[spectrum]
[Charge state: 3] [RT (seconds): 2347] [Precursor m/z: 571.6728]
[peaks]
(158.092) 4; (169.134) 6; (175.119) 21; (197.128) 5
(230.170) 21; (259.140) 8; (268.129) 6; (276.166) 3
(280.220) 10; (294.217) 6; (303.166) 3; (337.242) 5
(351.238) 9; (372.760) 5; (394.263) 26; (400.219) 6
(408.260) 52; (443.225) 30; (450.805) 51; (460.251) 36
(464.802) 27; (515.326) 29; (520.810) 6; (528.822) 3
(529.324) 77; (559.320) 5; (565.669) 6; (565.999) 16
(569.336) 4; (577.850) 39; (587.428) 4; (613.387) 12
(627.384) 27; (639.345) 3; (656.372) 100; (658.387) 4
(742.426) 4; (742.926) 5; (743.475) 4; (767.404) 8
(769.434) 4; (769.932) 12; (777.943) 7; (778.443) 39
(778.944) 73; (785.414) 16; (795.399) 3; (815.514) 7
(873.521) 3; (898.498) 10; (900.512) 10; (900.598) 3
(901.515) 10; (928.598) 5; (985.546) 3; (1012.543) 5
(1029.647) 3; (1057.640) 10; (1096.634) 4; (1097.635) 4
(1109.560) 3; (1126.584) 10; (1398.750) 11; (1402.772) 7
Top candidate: [TMT6plex]-K[TMT6plex]NNLEPVPSTR (confidence 99%)
Mods: a TMT 6/10/11-plex tag on the N-terminus and a TMT 6/10/11-plex tag on K1
Theoretical neutral mass: 1711.9987 Da
Precursor mass error: -1.2 ppm
Taxon: Mus musculus
Precursor neutral mass: 1711.997 Da
Annotated peaks: 158.092 (y1-NH3) | 169.134 (int. PV-CO) | 175.119 (y1) | 197.128 (int. PV) | 230.170 (cleaved tag) | 259.140 (y2-NH3) | 276.166 (y2) | 294.217 (b1++) | 351.238 (b2++) | 408.260 (b3++) | 443.225 (y4-NH3) | 460.251 (y4) | 464.802 (b4++) | 520.810 (b5-NH3++) | 529.324 (b5++) | 559.320 (y5) | 565.669 (precursor-H2O+++) | 565.999 (precursor-NH3+++) | 569.336 (b6-NH3++) | 577.850 (b6++) | 587.428 (b1) | 627.384 (b7++) | 639.345 (y6-NH3) | 656.372 (y6) | 767.404 (y7-H2O) | 785.414 (y7) | 815.514 (b3) | 898.498 (y8) | 900.598 (a4) | 928.598 (b4) | 1012.543 (y9) | 1029.647 (a5) | 1057.640 (b5) | 1109.560 (y10-NH3) | 1126.584 (y10)

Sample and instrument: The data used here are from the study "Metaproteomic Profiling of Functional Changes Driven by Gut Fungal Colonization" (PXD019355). Sample: Mus musculus. Experimental condition: material: jejunal tissue. Peptides were produced with trypsin as the protease. Tandem mass spectra were obtained on Orbitrap Fusion Lumos by means of HCD fragmentation.